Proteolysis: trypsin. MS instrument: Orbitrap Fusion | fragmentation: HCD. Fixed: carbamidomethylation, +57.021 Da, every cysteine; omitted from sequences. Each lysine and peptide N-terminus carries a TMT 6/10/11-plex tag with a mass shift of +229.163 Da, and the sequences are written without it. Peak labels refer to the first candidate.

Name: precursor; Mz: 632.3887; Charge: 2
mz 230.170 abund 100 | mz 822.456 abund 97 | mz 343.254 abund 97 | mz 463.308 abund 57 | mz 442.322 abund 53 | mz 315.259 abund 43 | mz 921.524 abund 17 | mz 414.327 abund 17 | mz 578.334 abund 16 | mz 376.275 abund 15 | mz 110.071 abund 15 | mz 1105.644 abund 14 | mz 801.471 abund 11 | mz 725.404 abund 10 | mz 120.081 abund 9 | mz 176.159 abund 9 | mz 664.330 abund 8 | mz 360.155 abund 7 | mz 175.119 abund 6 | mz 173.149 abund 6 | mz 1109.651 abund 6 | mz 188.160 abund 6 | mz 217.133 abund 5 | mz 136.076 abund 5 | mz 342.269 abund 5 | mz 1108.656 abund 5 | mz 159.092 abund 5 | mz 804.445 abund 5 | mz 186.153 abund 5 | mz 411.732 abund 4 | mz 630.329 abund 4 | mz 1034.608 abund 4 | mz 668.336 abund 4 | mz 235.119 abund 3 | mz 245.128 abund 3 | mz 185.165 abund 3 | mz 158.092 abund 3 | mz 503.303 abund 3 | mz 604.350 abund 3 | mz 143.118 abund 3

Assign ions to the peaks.
  376.275 y1
  463.308 y2
  578.334 y3
  725.404 y4
  822.456 y5
  411.732 y5²⁺
  921.524 y6
  343.254 b1
  442.322 b2
  801.471 b5
  804.445 y5-H2O
  315.259 a1
  414.327 a2
  217.133 int(PF-CO)
  245.128 int(PF)
  360.155 int(PFD)
  120.081 Imm-F
  230.170 cleaved tag

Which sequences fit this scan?
LVPFDSK, probability 99%

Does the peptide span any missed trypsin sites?
None were missed.

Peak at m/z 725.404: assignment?
The peak at m/z 725.404 comes from y4, that is, the last 4 residues (FDSK), charge 1+.